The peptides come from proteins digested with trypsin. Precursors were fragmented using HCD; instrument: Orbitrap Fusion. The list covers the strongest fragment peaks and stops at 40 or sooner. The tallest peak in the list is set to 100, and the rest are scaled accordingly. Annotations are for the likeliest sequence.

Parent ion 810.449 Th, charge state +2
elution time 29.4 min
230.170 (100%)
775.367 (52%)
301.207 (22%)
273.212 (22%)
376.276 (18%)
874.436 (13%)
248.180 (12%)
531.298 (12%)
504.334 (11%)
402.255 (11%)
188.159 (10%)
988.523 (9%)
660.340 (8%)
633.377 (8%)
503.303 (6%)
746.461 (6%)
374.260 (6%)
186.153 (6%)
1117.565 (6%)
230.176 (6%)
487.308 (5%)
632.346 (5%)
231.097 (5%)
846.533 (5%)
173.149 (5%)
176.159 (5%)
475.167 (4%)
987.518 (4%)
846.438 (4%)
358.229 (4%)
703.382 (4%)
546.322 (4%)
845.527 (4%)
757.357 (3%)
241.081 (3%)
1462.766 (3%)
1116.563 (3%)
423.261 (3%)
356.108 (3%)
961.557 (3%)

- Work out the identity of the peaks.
  376.276,y1 +K[+229.1629]
504.334,y2 +Q
633.377,y3 +E
746.461,y4 +L
845.527,y5 +V
301.207,b1 +[+229.1629]-A
402.255,b2 +T
531.298,b3 +E
660.340,b4 +E
775.367,b5 +D
874.436,b6 +V
987.518,b7 +L
1116.563,b8 +E
487.308,y2-NH3
757.357,b5-H2O
273.212,a1
374.260,a2
503.303,a3
632.346,a4
846.438,a6
231.097,internal TE
475.167,internal TEED
230.170,intact tag

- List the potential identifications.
  - [+229.1629]-ATEEDVLEQK[+229.1629], 0.99

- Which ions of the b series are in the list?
  b1, b2, b3, b4, b5, b6, b7 and b8.

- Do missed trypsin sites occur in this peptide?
  No, none.